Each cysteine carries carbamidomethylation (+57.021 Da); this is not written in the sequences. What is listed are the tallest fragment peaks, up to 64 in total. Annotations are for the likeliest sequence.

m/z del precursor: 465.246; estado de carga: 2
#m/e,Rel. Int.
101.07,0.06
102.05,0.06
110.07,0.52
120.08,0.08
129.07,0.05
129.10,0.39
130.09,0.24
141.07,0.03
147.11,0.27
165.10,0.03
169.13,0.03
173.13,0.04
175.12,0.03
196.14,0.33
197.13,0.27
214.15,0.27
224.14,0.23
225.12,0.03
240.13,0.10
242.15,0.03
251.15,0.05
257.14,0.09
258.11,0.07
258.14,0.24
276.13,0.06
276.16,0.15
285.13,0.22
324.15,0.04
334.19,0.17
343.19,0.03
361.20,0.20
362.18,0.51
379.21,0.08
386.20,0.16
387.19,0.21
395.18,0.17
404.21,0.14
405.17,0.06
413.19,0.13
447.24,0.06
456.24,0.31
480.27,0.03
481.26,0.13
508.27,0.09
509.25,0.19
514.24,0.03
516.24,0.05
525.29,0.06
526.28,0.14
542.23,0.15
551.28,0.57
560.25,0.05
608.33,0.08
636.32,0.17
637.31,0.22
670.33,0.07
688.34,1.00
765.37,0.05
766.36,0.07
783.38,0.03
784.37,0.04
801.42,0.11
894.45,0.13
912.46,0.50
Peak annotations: 147.11 -> y1 +K; 276.16 -> y2 +E; 404.21 -> y3 +Q; 551.28 -> y4 +F; 688.34 -> y5 +H; 801.42 -> y6 +L; 242.15 -> b2 +QL; 379.21 -> b3 +H; 526.28 -> b4 +F; 783.38 -> b6 +QE; 129.10 -> y1-H2O; 130.09 -> y1-NH3; 258.14 -> y2-H2O; 386.20 -> y3-H2O; 387.19 -> y3-NH3; 670.33 -> y5-H2O; 224.14 -> b2-H2O; 225.12 -> b2-NH3; 361.20 -> b3-H2O; 362.18 -> b3-NH3; 508.27 -> b4-H2O; 509.25 -> b4-NH3; 636.32 -> b5-H2O; 637.31 -> b5-NH3; 765.37 -> b6-H2O; 766.36 -> b6-NH3; 101.07 -> a1; 214.15 -> a2; 456.24 -> prec-H2O 2+; 251.15 -> internal LH; 257.14 -> internal HF-CO; 258.11 -> internal QE; 285.13 -> internal HF; 413.19 -> internal HFQ; 542.23 -> internal HFQE; 102.05 -> immonium E; 110.07 -> immonium H; 120.08 -> immonium F
Best candidate: QLHFQEK
Assignment confidence: firm
Formula: C42H64N12O12
Monoisotopic mass: 928.4767 Da
Intensity explained: 74%
Neutral mass: 928.477 Da

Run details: Sample conditions: material: cells. The peptides result from digestion with trypsin. The experiment used Orbitrap Fusion Lumos as its mass spectrometer.